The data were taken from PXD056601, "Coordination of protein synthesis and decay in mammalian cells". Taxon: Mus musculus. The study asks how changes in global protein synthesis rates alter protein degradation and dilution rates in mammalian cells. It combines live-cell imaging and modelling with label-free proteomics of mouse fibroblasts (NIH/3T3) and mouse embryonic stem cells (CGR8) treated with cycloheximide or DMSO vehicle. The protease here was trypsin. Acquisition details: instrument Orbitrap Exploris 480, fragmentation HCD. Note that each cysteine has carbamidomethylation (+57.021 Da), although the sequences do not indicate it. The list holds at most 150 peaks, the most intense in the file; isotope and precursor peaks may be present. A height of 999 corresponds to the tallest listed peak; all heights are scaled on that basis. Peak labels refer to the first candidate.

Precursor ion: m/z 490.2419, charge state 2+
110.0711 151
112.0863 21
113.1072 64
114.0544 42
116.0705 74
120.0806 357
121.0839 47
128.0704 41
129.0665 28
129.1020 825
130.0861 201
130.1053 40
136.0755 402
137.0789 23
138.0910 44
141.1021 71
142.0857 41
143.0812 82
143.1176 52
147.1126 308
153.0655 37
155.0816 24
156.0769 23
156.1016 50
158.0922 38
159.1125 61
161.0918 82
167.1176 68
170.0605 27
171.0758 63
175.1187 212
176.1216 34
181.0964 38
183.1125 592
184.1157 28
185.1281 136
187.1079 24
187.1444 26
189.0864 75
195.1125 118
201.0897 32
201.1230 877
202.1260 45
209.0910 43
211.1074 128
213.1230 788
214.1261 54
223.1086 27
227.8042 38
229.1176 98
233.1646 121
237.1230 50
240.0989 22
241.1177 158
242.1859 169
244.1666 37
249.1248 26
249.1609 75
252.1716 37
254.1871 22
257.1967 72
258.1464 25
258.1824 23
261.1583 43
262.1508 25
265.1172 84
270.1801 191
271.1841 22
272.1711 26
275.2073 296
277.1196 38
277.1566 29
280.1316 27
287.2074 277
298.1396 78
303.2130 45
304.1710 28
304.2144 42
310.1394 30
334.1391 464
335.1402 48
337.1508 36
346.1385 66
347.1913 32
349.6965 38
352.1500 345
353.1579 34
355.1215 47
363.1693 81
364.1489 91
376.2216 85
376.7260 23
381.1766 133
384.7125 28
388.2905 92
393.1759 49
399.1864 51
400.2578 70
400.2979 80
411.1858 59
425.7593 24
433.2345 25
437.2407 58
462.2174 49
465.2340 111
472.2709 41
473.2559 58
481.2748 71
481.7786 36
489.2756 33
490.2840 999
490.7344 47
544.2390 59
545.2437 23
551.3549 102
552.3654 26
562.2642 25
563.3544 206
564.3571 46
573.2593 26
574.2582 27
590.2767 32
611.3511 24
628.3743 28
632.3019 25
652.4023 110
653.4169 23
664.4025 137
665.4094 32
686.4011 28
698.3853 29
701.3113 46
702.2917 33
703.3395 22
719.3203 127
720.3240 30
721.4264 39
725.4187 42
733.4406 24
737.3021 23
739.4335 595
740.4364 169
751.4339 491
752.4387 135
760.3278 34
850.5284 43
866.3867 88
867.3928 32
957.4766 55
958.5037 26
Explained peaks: y1 147.1126, y3 347.1913, y4 462.2174, y5 590.2767, y6 719.3203, y7 866.3867, b2 261.1583, y1-H2O 129.1020, y1-NH3 130.0861, y2-H2O 258.1464, y6-H2O 701.3113, y6-NH3 702.2917, a2 233.1646, imm. F 120.0806, imm. F 13C 121.0839, y1-H2O 13C 130.1053, y6 13C 720.3240, y7 13C 867.3928
Call: LFEQDAEK
Conf.: highly likely
Theoretical neutral mass: 978.4658 Da
Error: +3.5 ppm
Share of listed intensity explained: 16%
Bond coverage: 6 of 7
Stretches of unproven order: A6-E7